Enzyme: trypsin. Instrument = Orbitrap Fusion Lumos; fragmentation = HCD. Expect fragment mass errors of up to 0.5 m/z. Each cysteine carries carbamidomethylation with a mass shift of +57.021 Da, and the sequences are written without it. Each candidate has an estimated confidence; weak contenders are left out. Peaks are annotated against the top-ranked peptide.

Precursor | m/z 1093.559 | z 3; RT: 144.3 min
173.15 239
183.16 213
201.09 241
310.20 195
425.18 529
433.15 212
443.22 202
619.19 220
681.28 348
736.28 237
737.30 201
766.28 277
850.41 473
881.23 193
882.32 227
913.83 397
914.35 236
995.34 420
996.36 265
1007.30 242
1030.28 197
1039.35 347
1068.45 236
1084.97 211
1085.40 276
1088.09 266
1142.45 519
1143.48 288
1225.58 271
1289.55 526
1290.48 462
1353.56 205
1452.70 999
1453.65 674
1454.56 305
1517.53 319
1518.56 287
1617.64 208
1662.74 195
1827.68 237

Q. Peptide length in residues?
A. Length: 29 residues.

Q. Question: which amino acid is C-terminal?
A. Lysine, i.e. K.

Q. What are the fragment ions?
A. 433.15 y4, 619.19 y6 +GE, 310.20 y6²⁺, 766.28 y7 +F, 881.23 y8 +D, 995.34 y9 +N, 1142.45 y10 +F, 1289.55 y11 +M[Oxidation], 1517.53 y13 +DI, 913.83 y16²⁺ +PIV, 201.09 b2 +TV, 443.22 b4 +LE, 1225.58 b11, 1353.56 b12 +Q, 1452.70 b13 +V, 1662.74 b15 +PI, 425.18 b4-H2O, 173.15 a2, 996.36 y9 13C, 1143.48 y10 13C, 1290.48 y11 13C, 1453.65 b13 13C, 1518.56 y13 13C

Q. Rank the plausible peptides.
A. {"TVLEIDTPKVEQVPIVDIM[Oxidation]FNDFGEASQK": "99%"}

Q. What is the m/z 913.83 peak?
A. The peak at m/z 913.83 is the ion y16²⁺, which here means the last 16 residues (PIVDIMFNDFGEASQK), charge 2+.

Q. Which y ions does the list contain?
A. y4, y6, y7, y8, y9, y10, y11, y13 and y16.